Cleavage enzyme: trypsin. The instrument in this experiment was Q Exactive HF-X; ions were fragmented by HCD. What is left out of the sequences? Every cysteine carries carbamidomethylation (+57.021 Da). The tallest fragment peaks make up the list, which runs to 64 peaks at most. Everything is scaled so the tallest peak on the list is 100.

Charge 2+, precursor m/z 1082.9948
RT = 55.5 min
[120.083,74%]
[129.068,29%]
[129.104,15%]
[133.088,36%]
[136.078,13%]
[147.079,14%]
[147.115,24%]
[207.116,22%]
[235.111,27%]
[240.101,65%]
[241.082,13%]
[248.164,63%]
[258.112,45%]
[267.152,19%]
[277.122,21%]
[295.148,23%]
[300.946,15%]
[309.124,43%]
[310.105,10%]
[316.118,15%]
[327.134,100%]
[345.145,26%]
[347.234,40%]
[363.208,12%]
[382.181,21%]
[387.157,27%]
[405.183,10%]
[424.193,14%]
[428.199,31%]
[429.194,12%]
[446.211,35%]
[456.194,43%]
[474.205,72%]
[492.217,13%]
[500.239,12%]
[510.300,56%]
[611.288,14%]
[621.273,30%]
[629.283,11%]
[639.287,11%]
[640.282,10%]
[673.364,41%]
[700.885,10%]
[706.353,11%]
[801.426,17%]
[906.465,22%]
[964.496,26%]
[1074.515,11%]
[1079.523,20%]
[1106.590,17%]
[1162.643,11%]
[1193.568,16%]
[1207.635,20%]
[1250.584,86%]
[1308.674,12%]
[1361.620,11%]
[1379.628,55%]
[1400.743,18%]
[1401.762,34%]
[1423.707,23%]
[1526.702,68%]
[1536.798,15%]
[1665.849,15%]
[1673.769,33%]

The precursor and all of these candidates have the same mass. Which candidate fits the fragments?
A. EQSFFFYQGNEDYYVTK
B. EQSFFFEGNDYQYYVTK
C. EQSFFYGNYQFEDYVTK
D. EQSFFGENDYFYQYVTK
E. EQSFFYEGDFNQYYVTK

Option B. A count of matched b and y ions gives 12 for A, 17 for B, 10 for C, 11 for D and 12 for E.

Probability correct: 0.99
Explained peaks: imm F 120.083 | y1-H2O+ 129.104 | imm Y 136.078 | y1+ 147.115 | int SF-CO 207.116 | int SF 235.111 | b2-H2O+ 240.101 | b2-NH3+ 241.082 | y2+ 248.164 | b2+ 258.112 | int FF-CO 267.152 | int FE 277.122 | int FF 295.148 | b3-H2O+ 327.134 | b3+ 345.145 | y3+ 347.234 | int SFF 382.181 | int FFE 424.193 | b4-H2O+ 474.205 | b4+ 492.217 | y4+ 510.300 | a5+ 611.288 | b5-H2O+ 621.273 | b5+ 639.287 | y5+ 673.364 | y6+ 801.426 | y7+ 964.496 | y8+ 1079.523 | y9+ 1193.568 | y10+ 1250.584 | y11-H2O+ 1361.620 | y11+ 1379.628 | y12+ 1526.702 | y13+ 1673.769